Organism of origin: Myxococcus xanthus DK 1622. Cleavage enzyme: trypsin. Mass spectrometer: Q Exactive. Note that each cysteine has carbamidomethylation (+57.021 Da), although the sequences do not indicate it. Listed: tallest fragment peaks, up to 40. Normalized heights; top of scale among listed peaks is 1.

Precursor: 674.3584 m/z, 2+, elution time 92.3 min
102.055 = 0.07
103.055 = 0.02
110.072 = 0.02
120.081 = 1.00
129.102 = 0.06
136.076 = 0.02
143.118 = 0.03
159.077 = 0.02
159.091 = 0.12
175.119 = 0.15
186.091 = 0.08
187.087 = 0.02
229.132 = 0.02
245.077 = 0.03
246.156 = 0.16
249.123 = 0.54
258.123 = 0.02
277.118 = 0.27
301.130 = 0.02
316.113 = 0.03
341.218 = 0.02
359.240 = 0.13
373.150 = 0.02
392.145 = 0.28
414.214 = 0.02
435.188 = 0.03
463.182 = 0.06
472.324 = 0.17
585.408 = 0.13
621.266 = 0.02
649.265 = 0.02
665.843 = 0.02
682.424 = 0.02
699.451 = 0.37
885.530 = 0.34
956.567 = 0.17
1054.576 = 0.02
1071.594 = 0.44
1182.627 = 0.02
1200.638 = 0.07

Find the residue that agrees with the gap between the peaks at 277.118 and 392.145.
The gap equals 115.027 and corresponds to aspartate (D), which has a residue mass of 115.027.

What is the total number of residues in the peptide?
It has 11 residues.

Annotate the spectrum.
175.119 -> y1; 246.156 -> y2; 359.240 -> y3; 472.324 -> y4; 585.408 -> y5; 699.451 -> y6; 885.530 -> y7; 956.567 -> y8; 1071.594 -> y9; 1200.638 -> y10; 277.118 -> b2; 392.145 -> b3; 463.182 -> b4; 649.265 -> b5; 229.132 -> y2-NH3; 682.424 -> y6-NH3; 1054.576 -> y9-NH3; 1182.627 -> y10-H2O; 249.123 -> a2; 435.188 -> a4; 621.266 -> a5; 665.843 -> precursor-NH3++; 245.077 -> internal ED; 258.123 -> internal AW; 301.130 -> internal WN; 316.113 -> internal EDA; 341.218 -> internal NLL; 373.150 -> internal DAW; 414.214 -> internal WNL; 102.055 -> imm E; 120.081 -> imm F; 159.091 -> imm W

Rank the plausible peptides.
FEDAWNLLIAR (confidence 99%)

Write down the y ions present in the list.
y1, y2, y3, y4, y5, y6, y7, y8, y9 and y10.

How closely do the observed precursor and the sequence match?
The mass error is +2.9 ppm, as the calculated m/z is 674.3564.